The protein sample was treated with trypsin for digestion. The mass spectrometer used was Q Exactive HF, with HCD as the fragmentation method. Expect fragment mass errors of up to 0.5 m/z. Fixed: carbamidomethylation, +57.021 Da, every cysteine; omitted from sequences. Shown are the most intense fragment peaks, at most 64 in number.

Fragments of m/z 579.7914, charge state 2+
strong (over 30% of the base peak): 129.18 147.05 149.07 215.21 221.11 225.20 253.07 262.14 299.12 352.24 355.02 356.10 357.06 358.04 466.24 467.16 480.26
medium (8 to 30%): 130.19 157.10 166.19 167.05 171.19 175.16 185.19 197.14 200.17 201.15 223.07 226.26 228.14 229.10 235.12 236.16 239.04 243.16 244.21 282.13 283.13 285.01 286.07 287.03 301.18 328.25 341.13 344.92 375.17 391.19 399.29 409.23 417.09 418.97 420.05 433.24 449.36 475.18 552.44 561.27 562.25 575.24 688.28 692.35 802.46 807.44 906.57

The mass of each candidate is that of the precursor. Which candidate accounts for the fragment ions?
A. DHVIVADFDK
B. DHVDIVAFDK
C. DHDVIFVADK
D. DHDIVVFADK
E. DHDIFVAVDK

It is B, DHVDIVAFDK. Ion matches (b and y): 9 for A, 11 for B, 7 for C, 6 for D and 6 for E.

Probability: 99%
Identified fragments:
| m/z | ion |
|---|---|
| 147.05 | y_1 |
| 262.14 | y_2 |
| 409.23 | y_3 |
| 480.26 | y_4 |
| 692.35 | y_6 |
| 807.44 | y_7 |
| 906.57 | y_8 |
| 253.07 | b_2 |
| 352.24 | b_3 |
| 129.18 | y_1-H2O |
| 391.19 | y_3-H2O |
| 561.27 | y_5-H2O |
| 235.12 | b_2-H2O |
| 225.20 | a_2 |
| 562.25 | b_5-H2O or y_5-NH3 |